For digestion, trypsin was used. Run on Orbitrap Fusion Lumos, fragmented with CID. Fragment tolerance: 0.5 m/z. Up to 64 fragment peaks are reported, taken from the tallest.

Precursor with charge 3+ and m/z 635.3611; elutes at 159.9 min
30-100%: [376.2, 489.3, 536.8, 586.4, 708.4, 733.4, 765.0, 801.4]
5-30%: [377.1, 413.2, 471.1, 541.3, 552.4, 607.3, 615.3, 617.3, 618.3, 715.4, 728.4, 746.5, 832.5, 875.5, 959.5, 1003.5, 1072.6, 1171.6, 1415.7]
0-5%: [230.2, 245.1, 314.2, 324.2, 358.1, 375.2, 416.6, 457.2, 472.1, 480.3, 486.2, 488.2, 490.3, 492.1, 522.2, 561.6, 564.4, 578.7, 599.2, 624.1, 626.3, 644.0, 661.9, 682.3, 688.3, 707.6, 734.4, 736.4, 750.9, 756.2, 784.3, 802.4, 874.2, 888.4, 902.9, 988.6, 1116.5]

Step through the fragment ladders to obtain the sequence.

Taking the precursor at m/z 635.3611 with its charge of 3+, we get a neutral mass of 1903.061 Da.

In the y series, reading runs from the C-terminus and begins at water plus a proton (19.018):
y1 376.2: +357.2 = K(+229.16)
y2 489.3: +113.1 = L/I
y3 618.3: +129.0 = E
y4 733.4: +115.1 = D
y5 832.5: +99.1 = V
Interval from the last y ion to the full peptide (MH+): 1071.6 = an unread stretch

The b ions, taken from the N-terminus, build up from a proton (1.007):
b? 314.2: +313.2 = an unread stretch
b? 413.2: +99.0 = V
b? 541.3: +128.1 = Q
b? 688.3: +147.0 = F
b? 801.4: +113.1 = L/I
b? 888.4: +87.0 = S
b? 959.5: +71.1 = A
b? 1072.6: +113.1 = L/I
b? 1171.6: +99.0 = V
b? 1415.7: +244.1 = a gap that could be D + E, or F + P, or L/I + M, or M(+15.99) + P
Subtract the last b ion from the whole peptide (MH+, less water): 470.4 = a gap that could be K(+229.16) + L/I

These steps get as far as {313.2}VQFLSALVDELK(tmt), leaving the gaps open. L stands for leucine or isoleucine, which have the same mass.

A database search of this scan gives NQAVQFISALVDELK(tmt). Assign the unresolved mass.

313.2 Da is NQA, whose residues add up to 313.139.
Its calculated mass is 1903.062 Da, and the precursor gives 1903.061.

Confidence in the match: firm, 99%
Fragment annotation:
765.0	b14++
376.2	y1
586.4	b11++
708.4	b13++
489.3	y2
801.4	b7
733.4	y4
536.8	b10++
618.3	y3
1072.6	b10
541.3	b5
959.5	b9
832.5	y5
413.2	b4
552.4	y8++
715.4	y4-H2O
1171.6	b11
746.5	y11++
1415.7	b13
377.1	y1 isotope
734.4	y4 isotope
802.4	b7 isotope
688.3	b6
480.3	b9++
314.2	b3
644.0	b12++
888.4	b8
490.3	y2 isotope
682.3	y10++